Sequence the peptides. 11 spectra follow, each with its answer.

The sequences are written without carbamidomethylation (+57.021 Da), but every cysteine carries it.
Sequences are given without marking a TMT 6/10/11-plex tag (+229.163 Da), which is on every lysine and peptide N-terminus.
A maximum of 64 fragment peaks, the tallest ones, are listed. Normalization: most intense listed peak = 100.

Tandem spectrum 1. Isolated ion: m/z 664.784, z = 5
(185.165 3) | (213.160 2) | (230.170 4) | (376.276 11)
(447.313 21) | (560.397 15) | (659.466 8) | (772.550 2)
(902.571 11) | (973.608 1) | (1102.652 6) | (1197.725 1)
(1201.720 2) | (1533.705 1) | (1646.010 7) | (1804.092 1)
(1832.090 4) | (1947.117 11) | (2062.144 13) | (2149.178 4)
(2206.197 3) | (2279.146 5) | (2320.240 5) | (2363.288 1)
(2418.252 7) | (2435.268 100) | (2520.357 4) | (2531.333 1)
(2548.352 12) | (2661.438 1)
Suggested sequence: SKLDAEVSKWDDSGNDIIVLAK
ID confidence: confident, 99%
Mods: only the fixed ones
Species: Homo sapiens
Interpreted peaks:
185.165	internal IV-CO
213.160	internal IV
230.170	tag ion
376.276	y(1)
447.313	y(2)
560.397	y(3)
659.466	y(4)
772.550	y(5)
902.571	b(4)
973.608	b(5)
1102.652	b(6)
1201.720	b(7)
1646.010	b(9)
1804.092	a(10)
1832.090	b(10)
1947.117	b(11)
2062.144	b(12)
2149.178	b(13)
2206.197	b(14)
2320.240	b(15)
2418.252	b(16)-NH3
2435.268	b(16)
2520.357	a(17)
2531.333	b(17)-NH3
2548.352	b(17)
2661.438	b(18)

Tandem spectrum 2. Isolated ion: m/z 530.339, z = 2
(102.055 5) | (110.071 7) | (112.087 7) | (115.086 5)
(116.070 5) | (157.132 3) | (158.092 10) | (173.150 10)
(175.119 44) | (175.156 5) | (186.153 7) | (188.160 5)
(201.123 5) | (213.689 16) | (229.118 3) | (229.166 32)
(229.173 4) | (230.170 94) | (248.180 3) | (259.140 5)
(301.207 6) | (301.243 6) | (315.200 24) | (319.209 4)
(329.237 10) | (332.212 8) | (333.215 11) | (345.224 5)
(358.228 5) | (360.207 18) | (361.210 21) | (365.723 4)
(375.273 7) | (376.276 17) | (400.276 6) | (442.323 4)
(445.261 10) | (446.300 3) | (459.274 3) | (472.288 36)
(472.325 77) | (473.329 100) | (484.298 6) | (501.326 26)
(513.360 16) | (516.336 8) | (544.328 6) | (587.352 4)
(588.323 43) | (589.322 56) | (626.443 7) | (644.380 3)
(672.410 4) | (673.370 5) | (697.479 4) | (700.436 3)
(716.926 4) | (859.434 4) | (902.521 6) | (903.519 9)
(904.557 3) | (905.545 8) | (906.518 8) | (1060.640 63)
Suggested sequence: AVLIASTR
ID confidence: fairly confident, 90%
Mods: only the fixed ones
Species: Homo sapiens
Interpreted peaks:
112.087	immonium R-NH3
158.092	y(1)-NH3
175.119	y(1)
230.170	tag ion
259.140	y(2)-NH3
301.207	b(1)
400.276	b(2)
513.360	b(3)
626.443	b(4)
697.479	b(5)

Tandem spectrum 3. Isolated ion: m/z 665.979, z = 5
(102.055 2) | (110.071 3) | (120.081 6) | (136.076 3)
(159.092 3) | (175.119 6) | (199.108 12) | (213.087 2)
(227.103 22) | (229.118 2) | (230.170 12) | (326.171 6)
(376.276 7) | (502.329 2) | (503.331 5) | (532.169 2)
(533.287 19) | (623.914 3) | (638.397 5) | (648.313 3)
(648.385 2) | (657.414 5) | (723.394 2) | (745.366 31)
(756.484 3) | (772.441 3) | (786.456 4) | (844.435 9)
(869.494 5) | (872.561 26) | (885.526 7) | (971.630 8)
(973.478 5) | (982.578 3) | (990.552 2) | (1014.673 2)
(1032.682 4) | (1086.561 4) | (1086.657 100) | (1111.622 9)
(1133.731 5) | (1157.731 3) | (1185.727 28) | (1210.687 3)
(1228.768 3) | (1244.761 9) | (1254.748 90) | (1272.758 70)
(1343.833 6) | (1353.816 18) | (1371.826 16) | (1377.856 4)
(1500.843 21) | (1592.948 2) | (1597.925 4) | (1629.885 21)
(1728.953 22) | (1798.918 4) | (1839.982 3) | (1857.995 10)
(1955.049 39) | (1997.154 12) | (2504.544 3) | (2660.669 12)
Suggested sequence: IKGDVDVSVPEVEGKLEVPDMNIR
ID confidence: confident, 99%
Mods: only the fixed ones
Species: Homo sapiens
Interpreted peaks:
102.055	immonium E
175.119	y(1)
199.108	internal PE-CO
213.087	internal PD
227.103	internal PE
229.118	internal EV
230.170	tag ion
326.171	internal VPE
533.287	y(4)
648.313	y(5)
657.414	internal EGKL
745.366	y(6)
844.435	y(7)
869.494	internal PEVEGK
872.561	b(4)
971.630	b(5)
973.478	y(8)
1086.561	y(9)
1086.657	b(6)
1157.731	a(7)
1185.727	b(7)
1244.761	a(8)
1254.748	b(8)-H2O
1272.758	b(8)
1343.833	a(9)
1353.816	b(9)-H2O
1371.826	b(9)
1500.843	y(11)
1597.925	b(11)
1629.885	y(12)
1728.953	y(13)
1839.982	y(14)-H2O
1857.995	y(14)
1955.049	y(15)

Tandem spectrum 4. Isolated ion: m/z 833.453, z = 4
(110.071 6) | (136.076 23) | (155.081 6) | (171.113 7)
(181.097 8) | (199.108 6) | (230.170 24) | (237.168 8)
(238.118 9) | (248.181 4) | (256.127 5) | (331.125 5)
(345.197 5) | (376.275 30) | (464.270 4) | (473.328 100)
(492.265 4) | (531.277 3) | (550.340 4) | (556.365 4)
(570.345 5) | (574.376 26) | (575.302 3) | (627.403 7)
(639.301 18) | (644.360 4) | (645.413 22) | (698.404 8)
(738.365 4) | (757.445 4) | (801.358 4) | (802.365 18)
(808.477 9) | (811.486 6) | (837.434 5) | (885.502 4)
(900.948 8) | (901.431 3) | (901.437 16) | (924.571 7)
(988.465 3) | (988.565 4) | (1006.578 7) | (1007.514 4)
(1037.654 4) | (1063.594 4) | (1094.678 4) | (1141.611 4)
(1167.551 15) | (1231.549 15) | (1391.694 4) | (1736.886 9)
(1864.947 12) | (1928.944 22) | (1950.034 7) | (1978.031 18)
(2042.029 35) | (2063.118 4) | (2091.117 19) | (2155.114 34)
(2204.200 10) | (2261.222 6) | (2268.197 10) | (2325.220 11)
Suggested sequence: DFM(+15.99)YVSQDPKDQLLLGPTYATPK
ID confidence: confident, 99%
Mods: oxidation on M3
Species: Homo sapiens
Interpreted peaks:
136.076	immonium Y
155.081	internal GP
171.113	internal LG
181.097	internal PT-H2O
199.108	internal PT
230.170	tag ion
237.168	y(2)^2+
238.118	internal GPT-H2O
256.127	internal GPT
331.125	internal SQD
345.197	b(1)
376.275	y(1)
464.270	a(2)
473.328	y(2)
492.265	b(2)
556.365	y(3)-H2O
570.345	internal DPK
574.376	y(3)
575.302	b(3)-CH4SO
627.403	y(4)-H2O
639.301	b(3)
645.413	y(4)
698.404	internal QDPK
738.365	b(4)-CH4SO
757.445	y(12)-NH3^2+
802.365	b(4)
808.477	y(5)
811.486	internal PKDQL
837.434	b(5)-CH4SO
900.948	b(11)^2+
901.431	b(5)
924.571	internal PKDQLL
988.465	b(6)
988.565	y(7)-H2O
1006.578	y(7)
1063.594	y(8)
1167.551	b(8)-CH4SO
1231.549	b(8)
1736.886	b(11)-CH4SO
1864.947	b(12)-CH4SO
1928.944	b(12)
1978.031	b(13)-CH4SO
2042.029	b(13)
2091.117	b(14)-CH4SO
2155.114	b(14)
2204.200	b(15)-CH4SO
2261.222	b(16)-CH4SO
2268.197	b(15)
2325.220	b(16)

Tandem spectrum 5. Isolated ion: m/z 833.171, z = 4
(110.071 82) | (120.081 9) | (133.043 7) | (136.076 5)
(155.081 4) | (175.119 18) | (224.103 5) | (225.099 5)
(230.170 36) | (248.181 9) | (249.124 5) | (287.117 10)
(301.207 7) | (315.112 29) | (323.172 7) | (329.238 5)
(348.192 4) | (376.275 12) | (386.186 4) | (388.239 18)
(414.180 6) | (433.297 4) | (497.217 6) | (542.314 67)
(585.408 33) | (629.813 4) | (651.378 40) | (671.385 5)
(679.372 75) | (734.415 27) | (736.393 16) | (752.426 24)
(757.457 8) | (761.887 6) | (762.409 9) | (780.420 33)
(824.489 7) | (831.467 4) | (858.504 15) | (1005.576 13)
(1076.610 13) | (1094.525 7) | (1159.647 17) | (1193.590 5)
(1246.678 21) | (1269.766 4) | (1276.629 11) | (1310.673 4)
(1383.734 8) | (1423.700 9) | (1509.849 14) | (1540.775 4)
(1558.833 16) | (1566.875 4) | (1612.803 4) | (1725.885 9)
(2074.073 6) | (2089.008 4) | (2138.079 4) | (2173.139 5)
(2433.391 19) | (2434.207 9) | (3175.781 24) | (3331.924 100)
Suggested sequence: ASPGHTPGCVTFVLNDHSM(+15.99)AFTGDALLIR
ID confidence: confident, 99%
Mods: oxidation on M19
Species: Homo sapiens
Interpreted peaks:
110.071	immonium H
120.081	immonium F
133.043	immonium C(cam)
155.081	internal PG
175.119	y(1)
225.099	internal HS
230.170	tag ion
249.124	internal TF
301.207	b(1)
315.112	internal PGC
348.192	internal VTF
388.239	b(2)
414.180	internal PGCV
542.314	b(4)
585.408	y(5)
651.378	a(5)
679.372	b(5)
752.426	a(6)
757.457	y(7)
761.887	b(13)-H2O^2+
762.409	b(6)-H2O
780.420	b(6)
858.504	y(8)
1005.576	y(9)
1076.610	y(10)
1094.525	b(9)
1159.647	y(11)-CH4SO
1193.590	b(10)
1246.678	y(12)-CH4SO
1276.629	b(11)-H2O
1310.673	y(12)
1383.734	y(13)-CH4SO
1423.700	b(12)-H2O
1540.775	b(13)
1612.803	y(15)-CH4SO
1725.885	y(16)-CH4SO
2089.008	b(18)-H2O

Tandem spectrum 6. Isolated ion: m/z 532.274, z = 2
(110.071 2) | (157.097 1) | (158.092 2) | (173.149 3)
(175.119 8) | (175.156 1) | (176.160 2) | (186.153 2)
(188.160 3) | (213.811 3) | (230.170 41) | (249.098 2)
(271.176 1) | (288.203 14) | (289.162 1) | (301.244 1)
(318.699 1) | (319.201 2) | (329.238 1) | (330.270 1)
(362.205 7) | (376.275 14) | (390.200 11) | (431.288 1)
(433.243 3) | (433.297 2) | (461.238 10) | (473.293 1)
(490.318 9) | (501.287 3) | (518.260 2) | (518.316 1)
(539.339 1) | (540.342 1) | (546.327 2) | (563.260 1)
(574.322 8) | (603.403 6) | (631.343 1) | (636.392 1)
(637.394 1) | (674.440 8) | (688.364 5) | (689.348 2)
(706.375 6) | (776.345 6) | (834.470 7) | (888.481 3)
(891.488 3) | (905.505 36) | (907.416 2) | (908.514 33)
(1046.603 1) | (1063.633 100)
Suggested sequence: VGDCDLR
ID confidence: fairly confident, 90%
Mods: only the fixed ones
Species: Homo sapiens
Interpreted peaks:
158.092	y(1)-NH3
175.119	y(1)
230.170	tag ion
271.176	y(2)-NH3
288.203	y(2)
301.244	a(1)
329.238	b(1)
473.293	a(3)
501.287	b(3)
563.260	y(4)
776.345	b(5)

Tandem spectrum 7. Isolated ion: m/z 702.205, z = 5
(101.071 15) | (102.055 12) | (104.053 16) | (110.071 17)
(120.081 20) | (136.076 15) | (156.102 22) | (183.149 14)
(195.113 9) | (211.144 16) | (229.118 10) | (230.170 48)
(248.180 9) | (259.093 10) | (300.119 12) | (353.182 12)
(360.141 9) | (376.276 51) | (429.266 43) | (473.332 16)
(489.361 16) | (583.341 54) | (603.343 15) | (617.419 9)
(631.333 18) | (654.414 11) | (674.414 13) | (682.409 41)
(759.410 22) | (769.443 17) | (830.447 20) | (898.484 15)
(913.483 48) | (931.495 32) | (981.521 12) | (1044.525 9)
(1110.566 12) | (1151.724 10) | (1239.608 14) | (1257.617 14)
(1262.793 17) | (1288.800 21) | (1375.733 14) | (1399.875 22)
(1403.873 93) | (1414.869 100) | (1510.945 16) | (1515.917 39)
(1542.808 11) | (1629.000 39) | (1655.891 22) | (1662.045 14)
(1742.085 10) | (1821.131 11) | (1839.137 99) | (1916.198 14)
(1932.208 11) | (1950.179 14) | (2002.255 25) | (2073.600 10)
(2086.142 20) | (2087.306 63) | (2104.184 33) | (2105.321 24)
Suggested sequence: AQPGVSETEEVALQPLLTPKDEVQLK
ID confidence: confident, 99%
Mods: only the fixed ones
Species: Homo sapiens
Interpreted peaks:
101.071	immonium Q
102.055	immonium E
183.149	internal PL-CO
211.144	internal PL
229.118	internal EV
230.170	tag ion
259.093	internal EE
360.141	internal ETE
376.276	y(1)
429.266	b(2)
489.361	y(2)
583.341	b(4)
617.419	y(3)
654.414	a(5)
682.409	b(5)
769.443	b(6)
898.484	b(7)
981.521	b(8)-H2O
1110.566	b(9)-H2O
1239.608	b(10)-H2O
1257.617	b(10)
1414.869	y(8)
1515.917	y(9)
1629.000	y(10)
1742.085	y(11)
1821.131	y(12)-H2O
1839.137	y(12)
1950.179	y(13)-NH3

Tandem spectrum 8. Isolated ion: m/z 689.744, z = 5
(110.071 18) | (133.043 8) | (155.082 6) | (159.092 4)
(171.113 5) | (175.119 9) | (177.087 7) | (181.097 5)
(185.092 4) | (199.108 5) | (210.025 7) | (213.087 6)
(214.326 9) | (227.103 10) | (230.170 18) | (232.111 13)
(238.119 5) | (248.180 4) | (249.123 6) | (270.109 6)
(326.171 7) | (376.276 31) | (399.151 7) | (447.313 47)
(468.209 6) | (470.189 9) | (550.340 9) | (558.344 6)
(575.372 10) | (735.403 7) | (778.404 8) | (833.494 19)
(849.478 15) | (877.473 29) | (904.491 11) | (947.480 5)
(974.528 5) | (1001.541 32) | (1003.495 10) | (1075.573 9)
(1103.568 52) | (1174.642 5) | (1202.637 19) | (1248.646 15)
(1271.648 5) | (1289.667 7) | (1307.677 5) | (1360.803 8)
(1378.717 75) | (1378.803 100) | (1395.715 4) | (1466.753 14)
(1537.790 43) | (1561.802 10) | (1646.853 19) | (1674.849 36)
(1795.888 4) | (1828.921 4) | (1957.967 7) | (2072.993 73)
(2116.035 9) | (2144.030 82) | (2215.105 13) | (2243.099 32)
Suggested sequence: SSEKNEDFAAHPGEDAVPTGPDCQAK
ID confidence: confident, 99%
Mods: only the fixed ones
Species: Homo sapiens
Interpreted peaks:
110.071	immonium H
133.043	immonium C(cam)
155.082	internal PG
171.113	internal AV
181.097	internal PT-H2O
185.092	internal PD-CO
199.108	internal PT
213.087	internal PD
230.170	tag ion
270.109	internal GPD
376.276	y(1)
399.151	internal PGED
447.313	y(2)
468.209	internal PTGPD
470.189	internal PGEDA
558.344	y(3)-NH3
575.372	y(3)
735.403	y(4)
947.480	y(6)
1248.646	b(7)
1395.715	b(8)
1466.753	b(9)
1537.790	b(10)
1646.853	a(11)
1674.849	b(11)
1828.921	b(13)
1957.967	b(14)
2072.993	b(15)
2116.035	a(16)
2144.030	b(16)
2215.105	a(17)
2243.099	b(17)

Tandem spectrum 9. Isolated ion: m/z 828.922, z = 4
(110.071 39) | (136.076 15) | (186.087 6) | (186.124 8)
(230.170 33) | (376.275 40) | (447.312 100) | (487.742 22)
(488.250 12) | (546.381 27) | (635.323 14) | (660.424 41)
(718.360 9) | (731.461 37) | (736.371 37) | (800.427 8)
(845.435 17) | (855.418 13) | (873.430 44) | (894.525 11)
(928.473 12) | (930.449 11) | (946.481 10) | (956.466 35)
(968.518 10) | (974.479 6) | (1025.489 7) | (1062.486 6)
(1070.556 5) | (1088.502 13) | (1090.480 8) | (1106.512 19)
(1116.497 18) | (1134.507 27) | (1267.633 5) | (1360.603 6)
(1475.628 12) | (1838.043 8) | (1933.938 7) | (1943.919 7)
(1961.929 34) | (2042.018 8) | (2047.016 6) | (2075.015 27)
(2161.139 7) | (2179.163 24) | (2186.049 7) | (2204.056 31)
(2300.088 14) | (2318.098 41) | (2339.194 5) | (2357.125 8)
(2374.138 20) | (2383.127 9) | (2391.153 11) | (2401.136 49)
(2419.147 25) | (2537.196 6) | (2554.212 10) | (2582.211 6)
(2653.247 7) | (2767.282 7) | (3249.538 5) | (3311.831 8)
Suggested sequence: EEFTHTCPEDKEIENTYANVAK
ID confidence: confident, 99%
Mods: only the fixed ones
Species: Homo sapiens
Interpreted peaks:
110.071	immonium H
136.076	immonium Y
186.087	internal AN
230.170	tag ion
376.275	y(1)
447.312	y(2)
487.742	b(6)^2+
488.250	b(2)
546.381	y(3)
635.323	b(3)
660.424	y(4)
718.360	b(4)-H2O
731.461	y(5)
736.371	b(4)
845.435	a(5)
855.418	b(5)-H2O
873.430	b(5)
894.525	y(6)
946.481	a(6)
956.466	b(6)-H2O
968.518	y(13)-NH3^2+
974.479	b(6)
1106.512	a(7)
1116.497	b(7)-H2O
1134.507	b(7)
1360.603	b(9)
1475.628	b(10)
1838.043	y(12)
1933.938	a(12)
1943.919	b(12)-H2O
1961.929	b(12)
2047.016	a(13)
2075.015	b(13)
2161.139	y(15)-H2O
2179.163	y(15)
2186.049	b(14)-H2O
2204.056	b(14)
2300.088	b(15)-H2O
2318.098	b(15)
2339.194	y(16)
2391.153	a(16)
2401.136	b(16)-H2O
2419.147	b(16)
2554.212	a(17)
2582.211	b(17)
2653.247	b(18)
2767.282	b(19)

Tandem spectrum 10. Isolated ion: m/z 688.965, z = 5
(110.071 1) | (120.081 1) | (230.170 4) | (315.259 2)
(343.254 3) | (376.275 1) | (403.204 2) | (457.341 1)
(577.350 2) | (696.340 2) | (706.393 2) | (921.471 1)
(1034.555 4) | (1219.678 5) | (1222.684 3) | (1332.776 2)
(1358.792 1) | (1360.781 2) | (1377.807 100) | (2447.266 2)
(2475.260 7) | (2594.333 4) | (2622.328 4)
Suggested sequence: TYSDHPEKVNKDDEEFIESNK
ID confidence: fairly confident, 90%
Mods: only the fixed ones
Species: Homo sapiens
Interpreted peaks:
110.071	immonium H
120.081	immonium F
230.170	tag ion
376.275	y(1)
577.350	y(3)
696.340	b(4)
706.393	y(4)
2447.266	a(15)
2475.260	b(15)
2594.333	a(16)
2622.328	b(16)

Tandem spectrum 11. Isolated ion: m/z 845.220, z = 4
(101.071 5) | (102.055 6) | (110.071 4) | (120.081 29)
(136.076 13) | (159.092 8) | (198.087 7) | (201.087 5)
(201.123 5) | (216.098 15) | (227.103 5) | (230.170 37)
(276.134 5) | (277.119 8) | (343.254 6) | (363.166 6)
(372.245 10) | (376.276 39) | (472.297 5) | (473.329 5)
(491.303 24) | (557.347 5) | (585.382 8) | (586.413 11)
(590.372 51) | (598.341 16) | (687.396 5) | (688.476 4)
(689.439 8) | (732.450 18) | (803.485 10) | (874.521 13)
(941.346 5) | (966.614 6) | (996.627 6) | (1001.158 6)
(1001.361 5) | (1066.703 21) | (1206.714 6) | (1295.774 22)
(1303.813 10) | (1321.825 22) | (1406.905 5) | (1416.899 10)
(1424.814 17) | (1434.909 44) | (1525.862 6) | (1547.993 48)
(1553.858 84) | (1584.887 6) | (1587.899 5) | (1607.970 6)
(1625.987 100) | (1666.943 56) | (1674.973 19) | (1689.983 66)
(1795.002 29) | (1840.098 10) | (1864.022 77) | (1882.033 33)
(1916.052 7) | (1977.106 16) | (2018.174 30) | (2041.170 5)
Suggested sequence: LKHELTDEELQSLFTNFANVVDK
ID confidence: confident, 99%
Mods: only the fixed ones
Species: Homo sapiens
Interpreted peaks:
101.071	immonium Q
102.055	immonium E
110.071	immonium H
120.081	immonium F
198.087	internal QS-H2O
201.123	internal SL
216.098	internal QS
230.170	tag ion
343.254	b(1)
363.166	internal FTN
376.276	y(1)
491.303	y(2)
590.372	y(3)
689.439	y(4)
803.485	y(5)
874.521	y(6)
966.614	b(4)
1295.774	b(7)
1424.814	b(8)
1525.862	a(9)
1553.858	b(9)
1666.943	b(10)
1795.002	b(11)
1864.022	b(12)-H2O
1882.033	b(12)
1977.106	b(13)-H2O

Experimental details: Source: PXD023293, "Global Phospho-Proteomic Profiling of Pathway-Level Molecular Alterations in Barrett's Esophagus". Organism(s): Homo sapiens. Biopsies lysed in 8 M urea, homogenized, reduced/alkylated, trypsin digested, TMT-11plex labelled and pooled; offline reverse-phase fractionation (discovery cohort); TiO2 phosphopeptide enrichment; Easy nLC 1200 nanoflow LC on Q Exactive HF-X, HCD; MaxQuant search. The protease used was trypsin. The instrument in this experiment was Q Exactive HF-X. The software merged each recognised isotope cluster into one peak at charge 1.